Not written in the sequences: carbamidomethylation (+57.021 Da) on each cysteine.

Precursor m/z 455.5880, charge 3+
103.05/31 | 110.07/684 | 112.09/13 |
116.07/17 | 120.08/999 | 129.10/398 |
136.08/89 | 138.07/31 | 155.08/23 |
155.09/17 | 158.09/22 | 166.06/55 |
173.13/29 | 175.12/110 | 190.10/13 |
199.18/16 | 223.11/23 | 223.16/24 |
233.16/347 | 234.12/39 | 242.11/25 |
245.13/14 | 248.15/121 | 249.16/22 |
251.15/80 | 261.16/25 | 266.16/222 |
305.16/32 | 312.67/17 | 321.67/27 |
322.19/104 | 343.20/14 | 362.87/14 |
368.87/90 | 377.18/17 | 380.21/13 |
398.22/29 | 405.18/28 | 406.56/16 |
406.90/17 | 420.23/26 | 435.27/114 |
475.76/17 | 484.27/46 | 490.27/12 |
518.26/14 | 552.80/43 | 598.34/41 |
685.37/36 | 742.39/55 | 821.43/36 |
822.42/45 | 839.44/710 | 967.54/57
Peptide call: FIHKPGSYIFR
ID confidence: firm, 99%
Other candidates: -
Mods: none
Molecular formula: C67H97N17O14
Theoretical neutral mass: 1363.7401 Da
Precursor mass error: +1.5 ppm
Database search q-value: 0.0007
Organism: Homo sapiens
Matched peaks: Imm-H 110.07, Imm-R-NH3 112.09, Imm-F 120.08, Imm-Y 136.08, int(PG) 155.08, y1-NH3 158.09, y1 175.12, int(IH-CO) 223.16, a2 233.16, int(PGS) 242.11, int(IH) 251.15, b2 261.16, int(HK) 266.16, y2-NH3 305.16, y2 322.19, y9 3+ 368.87, b3-H2O 380.21, b3 398.22, int(PGSY) 405.18, y10 3+ 406.56, y10 3+ isotope 406.90, y7 2+ 420.23, y3 435.27, y8-NH3 2+ 475.76, y8 2+ 484.27, int(PGSYI) 518.26, y9 2+ 552.80, y4 598.34, y5 685.37, y6 742.39, y7-H2O 821.43, y7-NH3 822.42, y7 839.44, y8 967.54

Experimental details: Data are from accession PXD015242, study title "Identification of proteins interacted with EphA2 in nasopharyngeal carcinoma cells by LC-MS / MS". Derived from Homo sapiens. Sample conditions: strain: 5-8F nasopharyngeal carcinoma cell line; material: cell lysate; health: nasopharyngeal carcinoma; extract: anti-EphA2 co-immunoprecipitate, SDS-PAGE in-gel tryptic digest. The proteins were cleaved with trypsin. Recorded with HCD fragmentation (instrument: Q Exactive).